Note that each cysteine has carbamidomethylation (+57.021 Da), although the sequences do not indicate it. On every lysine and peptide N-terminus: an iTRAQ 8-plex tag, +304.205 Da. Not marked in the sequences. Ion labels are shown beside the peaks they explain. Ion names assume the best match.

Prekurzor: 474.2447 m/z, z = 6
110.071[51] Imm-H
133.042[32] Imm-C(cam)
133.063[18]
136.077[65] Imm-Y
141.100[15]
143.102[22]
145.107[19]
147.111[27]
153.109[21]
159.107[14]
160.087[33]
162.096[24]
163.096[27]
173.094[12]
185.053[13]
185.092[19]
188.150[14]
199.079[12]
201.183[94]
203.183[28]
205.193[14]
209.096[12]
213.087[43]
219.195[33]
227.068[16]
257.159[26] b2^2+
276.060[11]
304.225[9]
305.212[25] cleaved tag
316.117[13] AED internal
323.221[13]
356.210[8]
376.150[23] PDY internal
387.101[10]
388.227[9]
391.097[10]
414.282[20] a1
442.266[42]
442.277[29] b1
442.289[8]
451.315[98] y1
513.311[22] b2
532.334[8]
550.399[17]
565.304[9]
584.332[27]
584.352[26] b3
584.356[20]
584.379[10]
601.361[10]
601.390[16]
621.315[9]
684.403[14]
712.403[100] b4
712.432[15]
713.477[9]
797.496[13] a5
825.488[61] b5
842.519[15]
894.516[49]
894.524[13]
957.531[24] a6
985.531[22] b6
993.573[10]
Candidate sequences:
1. HAAQLCVLAEDCDQPDYVK - very likely, 90%
Formula: C108[13C]14H194N32[15N]2O39S2 | Calculated mass: 2839.4094 Da | Precursor error: +5.3 ppm | Explained intensity: 42% | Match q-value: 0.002 | Neutral mass: 2839.425 Da | Residues the ladder does not order: V7-V18

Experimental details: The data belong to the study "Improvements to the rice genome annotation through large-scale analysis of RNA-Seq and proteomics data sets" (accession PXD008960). Source organism: Oryza sativa. Proteogenomic meta-analysis re-searching nine public rice proteomics data sets against a database built from 29 RNA-Seq data sets plus official annotations, to find novel peptides that improve the rice genome annotation. No experimental groups are compared. Digestion protease: trypsin.